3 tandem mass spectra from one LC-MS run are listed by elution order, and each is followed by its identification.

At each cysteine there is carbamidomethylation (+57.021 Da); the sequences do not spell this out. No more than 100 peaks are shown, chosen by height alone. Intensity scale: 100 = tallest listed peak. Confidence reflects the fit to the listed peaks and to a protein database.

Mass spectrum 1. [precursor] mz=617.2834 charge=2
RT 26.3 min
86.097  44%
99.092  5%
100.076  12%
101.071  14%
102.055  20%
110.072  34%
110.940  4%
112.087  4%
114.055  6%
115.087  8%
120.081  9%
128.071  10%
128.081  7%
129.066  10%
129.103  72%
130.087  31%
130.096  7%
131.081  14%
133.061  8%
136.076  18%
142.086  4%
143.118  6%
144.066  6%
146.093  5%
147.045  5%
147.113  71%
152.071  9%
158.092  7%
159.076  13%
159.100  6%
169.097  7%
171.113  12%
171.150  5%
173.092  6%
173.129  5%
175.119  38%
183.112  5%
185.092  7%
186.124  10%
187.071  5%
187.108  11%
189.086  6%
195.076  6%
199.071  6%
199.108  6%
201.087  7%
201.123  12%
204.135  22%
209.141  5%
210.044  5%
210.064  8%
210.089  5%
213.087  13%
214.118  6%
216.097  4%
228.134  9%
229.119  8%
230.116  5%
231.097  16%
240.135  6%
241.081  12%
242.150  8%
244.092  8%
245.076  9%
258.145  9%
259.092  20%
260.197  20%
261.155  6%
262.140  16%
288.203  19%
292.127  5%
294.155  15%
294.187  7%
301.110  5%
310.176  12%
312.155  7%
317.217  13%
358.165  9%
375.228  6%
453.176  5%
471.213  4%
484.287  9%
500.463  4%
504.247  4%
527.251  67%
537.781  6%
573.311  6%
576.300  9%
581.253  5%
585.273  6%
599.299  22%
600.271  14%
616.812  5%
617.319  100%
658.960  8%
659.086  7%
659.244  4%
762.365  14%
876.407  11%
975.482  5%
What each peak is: 147.113 y(1), 262.140 y(2), 375.228 y(3), 576.300 y(5), 762.365 y(7), 876.407 y(8), 975.482 y(9), 259.092 b(2), 358.165 b(3), 129.103 y(1)-H2O, 130.087 y(1)-NH3, 241.081 b(2)-H2O, 102.055 a(1), 231.097 a(2), 86.097 Imm-L/I
Peptide: EEVNGESNIDK, high
Chemical formula: C49H80N14O23; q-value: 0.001; Taxon: Caenorhabditis elegans; Residues whose order the peaks leave open: G5-E6, S7-N8

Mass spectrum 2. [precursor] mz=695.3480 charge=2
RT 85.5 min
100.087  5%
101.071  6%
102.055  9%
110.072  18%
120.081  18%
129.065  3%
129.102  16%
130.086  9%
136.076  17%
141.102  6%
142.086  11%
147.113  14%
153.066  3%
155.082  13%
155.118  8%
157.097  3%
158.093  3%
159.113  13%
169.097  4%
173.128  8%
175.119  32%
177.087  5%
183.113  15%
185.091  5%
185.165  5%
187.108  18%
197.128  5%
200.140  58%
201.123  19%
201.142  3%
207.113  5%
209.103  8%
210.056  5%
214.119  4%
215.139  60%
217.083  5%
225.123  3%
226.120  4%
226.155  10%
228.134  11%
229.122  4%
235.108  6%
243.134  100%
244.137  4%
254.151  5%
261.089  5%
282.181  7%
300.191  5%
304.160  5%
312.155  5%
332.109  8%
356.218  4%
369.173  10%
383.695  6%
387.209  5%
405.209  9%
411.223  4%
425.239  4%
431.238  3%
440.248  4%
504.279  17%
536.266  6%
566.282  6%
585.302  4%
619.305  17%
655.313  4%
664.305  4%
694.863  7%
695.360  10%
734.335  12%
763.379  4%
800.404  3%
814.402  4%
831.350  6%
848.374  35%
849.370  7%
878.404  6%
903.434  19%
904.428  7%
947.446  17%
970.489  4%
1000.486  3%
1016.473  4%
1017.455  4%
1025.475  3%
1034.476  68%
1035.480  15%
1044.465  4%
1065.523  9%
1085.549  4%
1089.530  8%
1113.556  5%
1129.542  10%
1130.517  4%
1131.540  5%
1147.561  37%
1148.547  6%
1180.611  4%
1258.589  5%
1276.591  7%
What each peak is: 175.119 y(1), 304.160 y(2), 405.209 y(3), 504.279 y(4), 619.305 y(5), 734.335 y(6), 848.374 y(7), 947.446 y(8), 1034.476 y(9), 1147.561 y(10), 1276.591 y(11), 243.134 b(2), 356.218 b(3), 158.093 y(1)-NH3, 831.350 y(7)-NH3, 1016.473 y(9)-H2O, 1017.455 y(9)-NH3, 1129.542 y(10)-H2O, 1258.589 y(11)-H2O, 225.123 b(2)-H2O, 425.239 b(4)-H2O, 215.139 a(2), 159.113 int SV-CO, 169.097 int SV-H2O, 173.128 int IS-CO, 183.113 int IS-H2O, 187.108 int SV, 201.123 int IS, 214.119 int VN, 282.181 int ISV-H2O, 300.191 int ISV, 102.055 Imm-E, 244.137 b(2) iso1, 849.370 y(7) iso1, 1035.480 y(9) iso1
Peptide: IEISVNDDVTER, high
Chemical formula: C57H96N16O24; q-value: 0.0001; Taxon: Caenorhabditis elegans; Residues whose order the peaks leave open: none

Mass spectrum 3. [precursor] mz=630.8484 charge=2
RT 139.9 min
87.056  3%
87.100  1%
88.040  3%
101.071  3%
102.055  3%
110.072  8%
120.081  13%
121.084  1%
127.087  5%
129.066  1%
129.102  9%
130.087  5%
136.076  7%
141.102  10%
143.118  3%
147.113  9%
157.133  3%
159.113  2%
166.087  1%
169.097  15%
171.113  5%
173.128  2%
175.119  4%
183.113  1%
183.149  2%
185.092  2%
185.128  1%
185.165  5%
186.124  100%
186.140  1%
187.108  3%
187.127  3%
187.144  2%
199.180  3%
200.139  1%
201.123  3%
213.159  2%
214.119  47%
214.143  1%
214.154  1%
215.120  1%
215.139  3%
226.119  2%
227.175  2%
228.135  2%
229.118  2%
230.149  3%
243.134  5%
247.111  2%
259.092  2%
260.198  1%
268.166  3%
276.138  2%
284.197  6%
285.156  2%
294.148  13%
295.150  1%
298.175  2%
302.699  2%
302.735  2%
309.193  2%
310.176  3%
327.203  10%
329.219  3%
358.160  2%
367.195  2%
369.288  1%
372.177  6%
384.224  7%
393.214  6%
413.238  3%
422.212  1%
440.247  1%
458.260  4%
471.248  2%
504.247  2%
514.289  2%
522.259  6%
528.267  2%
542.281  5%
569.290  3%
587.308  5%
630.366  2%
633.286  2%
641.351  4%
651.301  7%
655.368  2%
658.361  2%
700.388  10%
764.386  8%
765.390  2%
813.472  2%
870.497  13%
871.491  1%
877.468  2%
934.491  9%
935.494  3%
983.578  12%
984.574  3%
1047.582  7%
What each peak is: 147.113 y(1), 294.148 y(2), 393.214 y(3), 522.259 y(4), 651.301 y(5), 764.386 y(6), 877.468 y(7), 934.491 y(8), 1047.582 y(9), 214.119 b(2), 327.203 b(3), 384.224 b(4), 129.102 y(1)-H2O, 130.087 y(1)-NH3, 230.149 y(2)-CH4SO, 276.138 y(2)-H2O, 329.219 y(3)-CH4SO, 458.260 y(4)-CH4SO, 504.247 y(4)-H2O, 587.308 y(5)-CH4SO, 633.286 y(5)-H2O, 700.388 y(6)-CH4SO, 813.472 y(7)-CH4SO, 870.497 y(8)-CH4SO, 983.578 y(9)-CH4SO, 309.193 b(3)-H2O, 310.176 b(3)-NH3, 367.195 b(4)-NH3, 87.056 a(1), 186.124 a(2), 143.118 int LG-CO, 171.113 int LG, 185.165 int VL-CO, 199.180 int II-CO, 201.123 int EV-CO, 213.159 int VL, 215.139 int IE-CO, 227.175 int II, 229.118 int EV, 243.134 int IE, 247.111 int VM(+15.99), 259.092 int EE, 284.197 int LGI, 358.160 int EEV, 372.177 int IEE, 413.238 int GIIE, 471.248 int IEEV, 102.055 Imm-E, 187.127 a(2) iso1, 215.120 b(2) iso1, 295.150 y(2) iso1, 765.390 y(6) iso1, 935.494 y(8) iso1, 984.574 y(9)-CH4SO iso1
Peptide: NVLGIIEEVM(+15.99)K, high
Chemical formula: C55H97N13O18S; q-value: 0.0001; Taxon: Caenorhabditis elegans; Residues whose order the peaks leave open: N1-V2

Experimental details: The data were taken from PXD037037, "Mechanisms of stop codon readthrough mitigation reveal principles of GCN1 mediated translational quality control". The study covers Caenorhabditis elegans and Homo sapiens. The protease here was trypsin. The spectra come from Q Exactive HF, and fragmentation was by HCD.